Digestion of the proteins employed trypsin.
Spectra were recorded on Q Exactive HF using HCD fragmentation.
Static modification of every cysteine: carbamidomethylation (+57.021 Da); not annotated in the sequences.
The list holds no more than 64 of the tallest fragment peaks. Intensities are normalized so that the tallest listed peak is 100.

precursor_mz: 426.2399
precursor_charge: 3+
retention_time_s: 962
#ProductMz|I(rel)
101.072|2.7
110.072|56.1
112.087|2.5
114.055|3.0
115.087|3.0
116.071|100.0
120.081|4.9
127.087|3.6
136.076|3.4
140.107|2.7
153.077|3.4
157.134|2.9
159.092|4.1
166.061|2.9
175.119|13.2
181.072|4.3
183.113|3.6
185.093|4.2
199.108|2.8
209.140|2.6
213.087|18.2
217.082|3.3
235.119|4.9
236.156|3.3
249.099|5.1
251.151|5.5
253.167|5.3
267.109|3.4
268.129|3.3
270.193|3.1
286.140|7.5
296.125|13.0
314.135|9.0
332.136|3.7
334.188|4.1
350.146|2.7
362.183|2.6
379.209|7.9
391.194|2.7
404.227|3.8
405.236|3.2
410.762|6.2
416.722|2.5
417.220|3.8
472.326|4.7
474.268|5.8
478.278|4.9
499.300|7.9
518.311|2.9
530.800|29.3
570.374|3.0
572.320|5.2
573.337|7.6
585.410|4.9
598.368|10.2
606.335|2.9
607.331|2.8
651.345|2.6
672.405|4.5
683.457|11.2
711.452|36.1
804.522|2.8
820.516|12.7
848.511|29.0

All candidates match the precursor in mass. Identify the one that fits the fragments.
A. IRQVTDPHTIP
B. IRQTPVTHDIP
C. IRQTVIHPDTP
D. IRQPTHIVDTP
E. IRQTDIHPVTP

The answer is IRQTVIHPDTP, option C.

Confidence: confident
Peak assignments: 101.072 (imm(Q)), 110.072 (imm(H)), 112.087 (imm(R-17)), 116.071 (y1), 127.087 (b2-17^2), 185.093 (internal PD-28), 199.108 (y2-18), 213.087 (internal PD), 217.082 (internal DT), 235.119 (internal HP), 251.151 (internal IH), 253.167 (b2-17), 270.193 (b2), 314.135 (y3-18), 350.146 (internal HPD), 499.300 (b4), 530.800 (b9^2), 570.374 (a5), 572.320 (b10-18^2), 598.368 (b5), 683.457 (a6), 711.452 (b6), 820.516 (a7), 848.511 (b7)